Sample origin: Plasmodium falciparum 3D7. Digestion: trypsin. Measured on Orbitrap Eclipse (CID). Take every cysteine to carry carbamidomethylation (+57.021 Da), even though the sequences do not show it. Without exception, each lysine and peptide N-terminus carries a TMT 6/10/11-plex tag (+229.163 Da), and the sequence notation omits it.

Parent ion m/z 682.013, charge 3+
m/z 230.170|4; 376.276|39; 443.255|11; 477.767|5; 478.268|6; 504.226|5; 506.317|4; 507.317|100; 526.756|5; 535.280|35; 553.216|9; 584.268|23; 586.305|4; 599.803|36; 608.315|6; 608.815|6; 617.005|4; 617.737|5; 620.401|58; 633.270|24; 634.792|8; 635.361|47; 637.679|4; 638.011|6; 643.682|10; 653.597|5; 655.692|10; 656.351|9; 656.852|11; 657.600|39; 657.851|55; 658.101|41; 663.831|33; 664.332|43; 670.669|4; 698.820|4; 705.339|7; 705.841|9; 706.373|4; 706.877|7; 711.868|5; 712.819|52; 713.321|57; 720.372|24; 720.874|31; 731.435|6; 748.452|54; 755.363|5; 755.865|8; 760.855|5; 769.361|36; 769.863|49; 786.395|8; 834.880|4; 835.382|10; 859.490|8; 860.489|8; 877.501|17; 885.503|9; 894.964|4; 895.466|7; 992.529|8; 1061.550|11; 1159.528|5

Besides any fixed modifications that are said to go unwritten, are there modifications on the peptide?
Yes (phosphorylation on S6).

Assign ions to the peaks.
230.170: cleaved tag; 376.276: y1; 443.255: b5++; 477.767: b6-H3PO4++; 478.268: b6-H3PO4++ isotope; 506.317: b2; 507.317: y2; 526.756: b6++; 535.280: b7-H3PO4++; 584.268: b7++; 599.803: b8-H3PO4++; 620.401: y3; 635.361: b3; 656.351: y9-H3PO4++; 656.852: y9-H3PO4++ isotope; 663.831: b9-H3PO4++; 664.332: b9-H3PO4++ isotope; 705.339: y9++; 705.841: y9++ isotope; 712.819: b9++; 713.321: b9++ isotope; 720.372: b10-H3PO4++; 720.874: y10-H3PO4++; 731.435: y4-NH3; 748.452: b4; 769.361: b10++; 769.863: y10++; 834.880: b11++; 859.490: y5-H2O; 860.489: y5-H2O isotope; 877.501: y5; 885.503: b5; 992.529: y6; 1061.550: y7-H3PO4; 1159.528: y7

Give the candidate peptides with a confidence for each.
IYELHS[+79.9663]DEQLMK
Match confidence: high

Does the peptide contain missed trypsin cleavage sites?
Zero.

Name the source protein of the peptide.
Ubiquitin carboxyl-terminal hydrolase, putative (PF3D7_0726500, Q8IBJ1), residues 810 to 821.